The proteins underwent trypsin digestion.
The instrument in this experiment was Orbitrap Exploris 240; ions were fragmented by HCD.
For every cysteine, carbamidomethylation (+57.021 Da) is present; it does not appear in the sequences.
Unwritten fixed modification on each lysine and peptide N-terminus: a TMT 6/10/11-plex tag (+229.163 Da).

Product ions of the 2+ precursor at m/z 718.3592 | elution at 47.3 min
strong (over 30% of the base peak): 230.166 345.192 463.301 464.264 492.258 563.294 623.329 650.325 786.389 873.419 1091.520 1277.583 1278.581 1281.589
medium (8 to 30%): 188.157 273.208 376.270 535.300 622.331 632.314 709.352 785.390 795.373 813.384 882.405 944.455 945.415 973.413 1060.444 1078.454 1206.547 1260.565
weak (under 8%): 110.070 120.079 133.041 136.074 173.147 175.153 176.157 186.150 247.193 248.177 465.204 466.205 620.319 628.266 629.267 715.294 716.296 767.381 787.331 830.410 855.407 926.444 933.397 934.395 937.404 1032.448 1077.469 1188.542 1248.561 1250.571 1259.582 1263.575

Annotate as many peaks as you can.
{"intact tag": 230.166, "b1": 345.192, "b4": 650.325, "b3": 563.294, "y5": 873.419, "y3": 623.329, "b2": 492.258, "y4": 786.389, "y7": 1091.520, "a2": 464.264, "y2": 463.301, "b5": 813.384, "y6": 944.455, "y1": 376.270, "a6": 945.415, "a5": 785.390, "b6": 973.413, "a4": 622.331, "b4-H2O": 632.314, "a3": 535.300, "b5-H2O": 795.373, "b7": 1060.444, "p-H2O++": 709.352, "a7": 1032.448, "Imm-F": 120.079, "Imm-C(cam)": 133.041, "Imm-Y": 136.074, "y5-H2O": 855.407, "y6-H2O": 926.444}

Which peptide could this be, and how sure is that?
DFASYCSK
Reliability: confident, 99%